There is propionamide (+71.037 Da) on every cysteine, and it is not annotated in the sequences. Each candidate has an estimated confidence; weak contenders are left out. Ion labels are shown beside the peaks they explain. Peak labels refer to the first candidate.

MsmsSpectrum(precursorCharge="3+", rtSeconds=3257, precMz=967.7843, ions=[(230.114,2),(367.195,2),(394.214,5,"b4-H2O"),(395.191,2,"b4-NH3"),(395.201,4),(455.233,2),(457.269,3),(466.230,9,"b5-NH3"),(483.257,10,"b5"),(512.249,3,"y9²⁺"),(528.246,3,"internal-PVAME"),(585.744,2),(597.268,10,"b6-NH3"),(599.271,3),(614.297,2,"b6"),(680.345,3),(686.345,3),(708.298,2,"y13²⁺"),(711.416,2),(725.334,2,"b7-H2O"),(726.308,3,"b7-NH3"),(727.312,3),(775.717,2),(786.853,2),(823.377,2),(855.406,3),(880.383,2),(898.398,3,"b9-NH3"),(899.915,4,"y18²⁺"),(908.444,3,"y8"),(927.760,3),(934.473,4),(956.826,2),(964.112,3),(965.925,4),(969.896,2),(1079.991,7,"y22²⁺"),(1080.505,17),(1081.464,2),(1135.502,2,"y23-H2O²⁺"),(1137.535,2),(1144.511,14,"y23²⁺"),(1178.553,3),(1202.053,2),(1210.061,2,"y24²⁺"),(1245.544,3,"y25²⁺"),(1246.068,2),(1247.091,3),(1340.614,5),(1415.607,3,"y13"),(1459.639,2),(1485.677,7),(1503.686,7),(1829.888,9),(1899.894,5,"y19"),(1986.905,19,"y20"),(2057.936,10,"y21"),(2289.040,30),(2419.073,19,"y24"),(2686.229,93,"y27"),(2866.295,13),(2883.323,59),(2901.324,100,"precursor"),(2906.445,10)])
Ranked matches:
1) QSPVAMETASTGVAGVSSAM[Oxidation]DHTFSTTSK | 90%
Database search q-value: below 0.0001 | Measured neutral mass: 2900.331 Da | Stretches of unproven order: Q1-S2, P3-V4, G12-V16, S17-M20, H22-K29

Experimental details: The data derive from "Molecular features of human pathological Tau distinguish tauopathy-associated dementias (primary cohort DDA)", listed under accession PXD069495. The sample under study is from Homo sapiens. The sample: material: cerebral cortex; clinical group: chronic traumatic encephalopathy; extract: sarkosyl-insoluble fraction. Digest: trypsin. Spectra from timsTOF Pro.